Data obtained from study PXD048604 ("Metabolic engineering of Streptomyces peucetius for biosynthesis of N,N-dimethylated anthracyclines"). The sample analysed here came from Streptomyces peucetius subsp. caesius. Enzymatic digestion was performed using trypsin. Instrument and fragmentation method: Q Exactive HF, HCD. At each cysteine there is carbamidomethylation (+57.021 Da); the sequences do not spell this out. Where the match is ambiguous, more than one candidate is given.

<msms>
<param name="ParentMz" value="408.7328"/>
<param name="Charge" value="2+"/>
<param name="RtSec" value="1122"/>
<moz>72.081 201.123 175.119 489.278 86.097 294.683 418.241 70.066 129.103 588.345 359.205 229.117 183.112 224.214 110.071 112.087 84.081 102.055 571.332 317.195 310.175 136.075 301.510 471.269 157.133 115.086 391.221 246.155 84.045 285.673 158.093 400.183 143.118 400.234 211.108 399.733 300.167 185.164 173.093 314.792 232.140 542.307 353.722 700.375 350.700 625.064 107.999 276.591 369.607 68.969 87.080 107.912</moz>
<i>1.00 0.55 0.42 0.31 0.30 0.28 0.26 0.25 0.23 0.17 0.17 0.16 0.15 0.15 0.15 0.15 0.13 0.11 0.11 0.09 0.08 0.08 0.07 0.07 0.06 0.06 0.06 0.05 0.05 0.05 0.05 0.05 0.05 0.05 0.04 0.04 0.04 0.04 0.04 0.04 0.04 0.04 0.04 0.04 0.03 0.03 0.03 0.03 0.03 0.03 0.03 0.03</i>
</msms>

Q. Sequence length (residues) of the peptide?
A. Length: 8 residues.

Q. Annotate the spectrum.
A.
175.12,y1 +R
246.16,y2 +A
317.20,y3 +A
418.24,y4 +T
489.28,y5 +A
588.35,y6 +V
229.12,b2 +EV
158.09,y1-NH3
300.17,y3-NH3
400.23,y4-H2O
471.27,y5-H2O
285.67,y6-H2O++
211.11,b2-H2O
310.18,b3-H2O
102.06,a1
201.12,a2
399.73,precursor-H2O++
173.09,int AT
72.08,immonium V
84.05,immonium E-H2O
112.09,immonium R-NH3

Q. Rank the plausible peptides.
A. EVVATAAR
Assignment confidence: confident, 99%

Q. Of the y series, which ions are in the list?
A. y1, y2, y3, y4, y5 and y6.

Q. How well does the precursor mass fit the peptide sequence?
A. Against the calculated m/z of 408.7323, the error is +1.1 ppm.